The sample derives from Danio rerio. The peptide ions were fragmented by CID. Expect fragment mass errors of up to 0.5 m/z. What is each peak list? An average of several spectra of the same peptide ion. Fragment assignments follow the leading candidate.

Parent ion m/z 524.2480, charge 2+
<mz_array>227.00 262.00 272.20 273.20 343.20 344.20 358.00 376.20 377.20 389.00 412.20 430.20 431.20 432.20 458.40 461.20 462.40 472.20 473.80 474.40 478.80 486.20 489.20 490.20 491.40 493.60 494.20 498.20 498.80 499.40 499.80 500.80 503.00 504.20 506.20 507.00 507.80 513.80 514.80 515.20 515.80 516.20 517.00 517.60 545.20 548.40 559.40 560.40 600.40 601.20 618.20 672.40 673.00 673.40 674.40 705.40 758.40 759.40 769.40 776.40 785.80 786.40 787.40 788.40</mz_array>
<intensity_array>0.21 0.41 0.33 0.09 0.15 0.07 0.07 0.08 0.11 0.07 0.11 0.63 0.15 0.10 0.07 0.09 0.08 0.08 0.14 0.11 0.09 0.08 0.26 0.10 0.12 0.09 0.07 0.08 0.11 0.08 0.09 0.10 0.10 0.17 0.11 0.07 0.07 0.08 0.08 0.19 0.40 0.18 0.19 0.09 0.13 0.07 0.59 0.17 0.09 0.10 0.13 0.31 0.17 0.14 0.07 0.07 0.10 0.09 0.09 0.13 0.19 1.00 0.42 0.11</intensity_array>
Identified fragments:
262.00 b2
272.20 y2
343.20 y3
358.00 b3-H2O
376.20 b3
412.20 y4-H2O
430.20 y4
431.20 y4 iso1
472.20 b4-NH3
473.80 y8²⁺
489.20 b4
490.20 b4 iso1
515.20 p-H2O²⁺
559.40 y5
560.40 y5 iso1
601.20 b5-NH3
618.20 b5
672.40 y6
705.40 b6
758.40 b7-H2O
769.40 y7-NH3
776.40 b7
786.40 y7
787.40 y7 iso1
Interpretation: TC[Carbamidomethyl]NLESAPR, 99%
Modifications: carbamidomethylation on C2 | Formula: C41H70N14O16S | Calculated mass: 1046.4815 Da | Explained intensity: 56% | Order not shown by the fragments: P8-R9